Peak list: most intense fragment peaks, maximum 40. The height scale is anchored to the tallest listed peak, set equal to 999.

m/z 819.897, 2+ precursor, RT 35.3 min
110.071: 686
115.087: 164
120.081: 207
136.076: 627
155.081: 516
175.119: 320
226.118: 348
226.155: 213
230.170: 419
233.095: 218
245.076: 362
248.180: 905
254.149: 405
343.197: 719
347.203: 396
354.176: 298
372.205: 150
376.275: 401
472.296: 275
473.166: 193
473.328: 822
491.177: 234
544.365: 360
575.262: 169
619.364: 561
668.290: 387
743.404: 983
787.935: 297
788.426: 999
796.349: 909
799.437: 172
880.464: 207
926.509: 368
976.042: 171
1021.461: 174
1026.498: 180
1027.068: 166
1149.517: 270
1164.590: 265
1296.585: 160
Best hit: [TMT6plex]-YC[Carbamidomethyl]DQPQQFPGVA [75%]
Assignments: 120.081 is imm. F | 136.076 is imm. Y | 230.170 is whole tag | 254.149 is int PGV | 343.197 is y4 | 354.176 is int QPQ | 668.290 is b3 | 796.349 is b4 | 1021.461 is b6 | 1149.517 is b7 | 1296.585 is b8

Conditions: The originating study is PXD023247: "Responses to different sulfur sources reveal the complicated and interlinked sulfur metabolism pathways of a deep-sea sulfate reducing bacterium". Biological source: Oceanidesulfovibrio marinus. Experimental condition: run type: fraction series; strain: CS1; material: cells. Cleavage enzyme: trypsin. MS2 spectra: HCD, acquired on Q Exactive Plus.